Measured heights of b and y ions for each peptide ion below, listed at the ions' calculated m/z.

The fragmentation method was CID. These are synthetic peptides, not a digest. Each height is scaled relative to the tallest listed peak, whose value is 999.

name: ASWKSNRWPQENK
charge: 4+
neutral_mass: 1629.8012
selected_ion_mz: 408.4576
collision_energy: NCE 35
mass,rel. int.,annotation
131.081,18,y2++
147.113,2,y1
159.076,41,b2
237.129,1,b4++
261.156,15,y2
277.480,1,b7+++
280.645,1,b5++
308.158,4,y5++
319.835,1,y7+++
337.666,2,b6++
339.507,1,b8+++
345.156,1,b3
386.860,5,y9+++
390.198,18,y3
401.198,2,y6++
414.544,2,b10+++
415.717,1,b7++
429.558,15,y10+++
457.558,8,b11+++
473.251,1,b4
479.249,8,y7++
491.585,999,y11+++
495.573,2,b12+++
508.757,13,b8++
518.257,12,y4
520.595,545,y12+++
536.270,7,y8++
557.283,3,b9++
560.283,1,b5
579.786,33,y9++
615.310,3,y5
621.312,5,b10++
643.834,11,y10++
674.326,1,b6
685.834,2,b11++
742.855,1,b12++
801.389,1,y6
957.490,1,y7

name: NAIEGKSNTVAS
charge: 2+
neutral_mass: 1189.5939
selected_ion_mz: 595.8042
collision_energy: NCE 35
mass,rel. int.,annotation
177.087,36,y2
186.087,45,b2
276.155,12,y3
299.171,363,b3
307.169,3,b6++
377.203,13,y4
382.201,5,y8++
428.214,193,b4
446.722,4,y9++
458.230,112,b9++
485.235,78,b5
491.246,29,y5
503.264,197,y10++
507.764,518,b10++
538.783,15,y11++
543.283,999,b11++
578.278,117,y6
613.330,36,b6
700.362,24,b7
706.373,24,y7
763.394,302,y8
814.405,37,b8
892.437,638,y9
915.453,154,b9
1005.521,191,y10
1014.521,409,b10
1076.558,1,y11
1085.559,7,b11

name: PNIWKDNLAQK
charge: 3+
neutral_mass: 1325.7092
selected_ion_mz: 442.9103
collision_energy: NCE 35
mass,rel. int.,annotation
138.089,1,y2++
147.113,51,y1
173.608,11,y3++
212.103,335,b2
230.150,16,y4++
275.171,23,y2
287.171,4,y5++
320.184,7,b5++
325.187,171,b3
344.685,20,y6++
346.208,229,y3
377.698,100,b6++
408.732,100,y7++
434.719,43,b7++
459.293,55,y4
491.261,27,b8++
501.772,679,y8++
511.266,69,b4
526.780,36,b9++
558.314,664,y9++
573.336,124,y5
590.809,52,b10++
615.336,999,y10++
639.361,30,b5
688.362,145,y6
754.388,16,b6
816.457,60,y7
868.431,8,b7
981.515,3,b8
1002.537,30,y8
1052.552,11,b9

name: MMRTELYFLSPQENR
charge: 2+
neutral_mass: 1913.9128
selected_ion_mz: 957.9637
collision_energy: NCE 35
mass,rel. int.,annotation
289.162,184,y2
418.204,33,y3
419.189,189,b3
422.220,7,y7++
463.217,16,b7++
520.237,80,b4
536.751,11,b8++
546.263,27,y4
577.285,27,y9++
593.293,17,b9++
636.809,24,b10++
643.316,568,y5
649.280,525,b5
685.336,14,b11++
698.349,14,y11++
730.348,715,y6
749.365,22,b12++
762.364,166,b6
813.886,36,b13++
826.923,214,y13++
843.432,493,y7
870.908,15,b14++
892.443,130,y14++
925.427,654,b7
990.500,746,y8
1072.495,345,b8
1153.564,843,y9
1185.579,645,b9
1266.648,999,y10
1272.612,786,b10
1369.664,20,b11
1395.690,243,y11
1496.738,521,y12
1497.723,406,b12
1626.766,687,b13
1652.839,2,y13
1740.808,231,b14
1783.880,1,y14